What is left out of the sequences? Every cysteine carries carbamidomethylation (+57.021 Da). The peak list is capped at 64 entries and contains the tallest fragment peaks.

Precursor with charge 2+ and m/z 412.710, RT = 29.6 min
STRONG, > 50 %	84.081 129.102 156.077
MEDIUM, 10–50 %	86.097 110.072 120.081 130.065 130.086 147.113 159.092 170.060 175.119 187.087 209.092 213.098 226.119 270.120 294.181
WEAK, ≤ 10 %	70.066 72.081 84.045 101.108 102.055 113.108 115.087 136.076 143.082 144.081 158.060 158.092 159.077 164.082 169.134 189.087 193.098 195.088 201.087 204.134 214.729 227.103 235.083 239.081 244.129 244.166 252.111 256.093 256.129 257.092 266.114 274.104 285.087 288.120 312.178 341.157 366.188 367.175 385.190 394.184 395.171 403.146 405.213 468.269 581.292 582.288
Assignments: y_1+ = 147.11, y_2+ = 294.18, y_5+ = 581.29, b_2+ = 244.13, y_1-H2O+ = 129.10, y_1-NH3+ = 130.09, y_3-H2O+ = 405.21, b_2-H2O+ = 226.12, b_2-NH3+ = 227.10, a_1+ = 101.11, immonium E-H2O = 84.05, immonium K-NH3 = 84.08, immonium E = 102.06, immonium F = 120.08
Proposed peptide: KDSAEFK
Reliability: 90%
Other candidates: none found
Calculated mass: 823.4076 Da
Intensity explained: 41%
Bond coverage: 3 of 6
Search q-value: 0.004
Residues whose order the peaks leave open: K1-D2, S3-E5

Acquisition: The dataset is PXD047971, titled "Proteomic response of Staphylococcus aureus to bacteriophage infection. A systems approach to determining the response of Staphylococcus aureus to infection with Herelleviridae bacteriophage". This sample is of Staphylococcus aureus origin. Experimental condition: strain: SA191REV (sequence type 239); material: cells; medium: LB. The protease used was trypsin. Instrument used: Q Exactive HF.